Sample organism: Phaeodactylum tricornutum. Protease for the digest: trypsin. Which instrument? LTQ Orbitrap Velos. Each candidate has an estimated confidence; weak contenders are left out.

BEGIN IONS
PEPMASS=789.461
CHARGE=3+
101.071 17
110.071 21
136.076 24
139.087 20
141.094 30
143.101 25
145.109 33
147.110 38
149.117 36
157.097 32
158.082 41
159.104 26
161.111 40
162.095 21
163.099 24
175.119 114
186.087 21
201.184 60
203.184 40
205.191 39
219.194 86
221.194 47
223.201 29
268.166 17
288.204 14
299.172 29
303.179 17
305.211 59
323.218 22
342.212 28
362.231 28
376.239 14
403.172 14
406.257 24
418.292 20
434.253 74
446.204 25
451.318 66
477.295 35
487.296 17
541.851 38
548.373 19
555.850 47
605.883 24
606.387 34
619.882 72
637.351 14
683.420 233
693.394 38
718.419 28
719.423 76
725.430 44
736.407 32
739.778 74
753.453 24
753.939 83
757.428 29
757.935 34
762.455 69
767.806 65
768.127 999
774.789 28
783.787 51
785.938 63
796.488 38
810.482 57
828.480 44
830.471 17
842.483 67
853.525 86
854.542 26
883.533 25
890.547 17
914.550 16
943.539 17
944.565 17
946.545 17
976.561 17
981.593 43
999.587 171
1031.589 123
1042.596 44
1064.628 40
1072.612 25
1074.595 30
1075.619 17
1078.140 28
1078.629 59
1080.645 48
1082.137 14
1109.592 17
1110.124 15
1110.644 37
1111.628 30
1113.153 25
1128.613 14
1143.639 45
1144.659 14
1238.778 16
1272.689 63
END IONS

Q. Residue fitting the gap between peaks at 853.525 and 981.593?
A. The gap amounts to 128.068; the matching residue is glutamine (Q) at residue mass 128.059.

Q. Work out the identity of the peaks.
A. y1 at 175.12; y3 at 303.18; y5 at 487.30; y7 at 683.42; y7^2+ at 342.21; y9 at 853.53; y10 at 981.59; y11 at 1128.61; y18^2+ at 946.55; b1 at 362.23; b8^2+ at 555.85; b9^2+ at 619.88; b10^2+ at 693.39; b11^2+ at 757.43; b12^2+ at 785.94; b13^2+ at 842.48; y11-64 at 1064.63; b6-17 at 883.53; parent-64^3+ at 768.13; parent-17^3+ at 783.79; immonium Q at 101.07; whole tag at 305.21; b11^2+ iso1 at 757.94

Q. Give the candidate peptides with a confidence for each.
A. [iTRAQ8plex]-GIARPTPIQM[Oxidation]QGLPVALAGR 0.99